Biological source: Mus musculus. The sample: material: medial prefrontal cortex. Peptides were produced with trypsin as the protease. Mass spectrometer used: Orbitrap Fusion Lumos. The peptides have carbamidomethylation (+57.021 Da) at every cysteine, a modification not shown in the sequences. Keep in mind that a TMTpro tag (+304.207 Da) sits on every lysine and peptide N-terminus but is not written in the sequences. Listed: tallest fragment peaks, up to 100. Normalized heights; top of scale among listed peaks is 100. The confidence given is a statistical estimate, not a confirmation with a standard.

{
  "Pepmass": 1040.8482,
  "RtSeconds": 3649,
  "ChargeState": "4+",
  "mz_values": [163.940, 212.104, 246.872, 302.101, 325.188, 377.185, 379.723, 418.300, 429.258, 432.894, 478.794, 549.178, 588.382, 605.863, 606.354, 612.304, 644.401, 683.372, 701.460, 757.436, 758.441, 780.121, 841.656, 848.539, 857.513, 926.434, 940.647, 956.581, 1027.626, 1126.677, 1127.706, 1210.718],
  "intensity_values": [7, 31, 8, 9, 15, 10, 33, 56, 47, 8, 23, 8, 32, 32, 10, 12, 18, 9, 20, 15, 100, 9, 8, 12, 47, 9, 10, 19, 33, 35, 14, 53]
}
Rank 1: LPENVVAVPNLSEAVQDADLLVFVIPHQFIHK
Estimated probability: 0.90
Modifications: only the fixed ones; Calculated mass: 4159.3331 Da; Precursor error: +7.4 ppm; Bond coverage: 11 of 31; Species: Mus musculus; Residues the ladder does not order: P2-E3, P9-I25, P26-Q28, H31-K32
Marked peaks: int PN (212.104); int DAD (302.101); int PNL (325.188); b1 (418.300); y2 (588.382); y7++ (605.863); int PNLSEA (612.304); b3 (644.401); y3 (701.460); b4 (758.441); y4 (848.539); b5 (857.513); b6 (956.581); b7 (1027.626); b8 (1126.677); y7 (1210.718)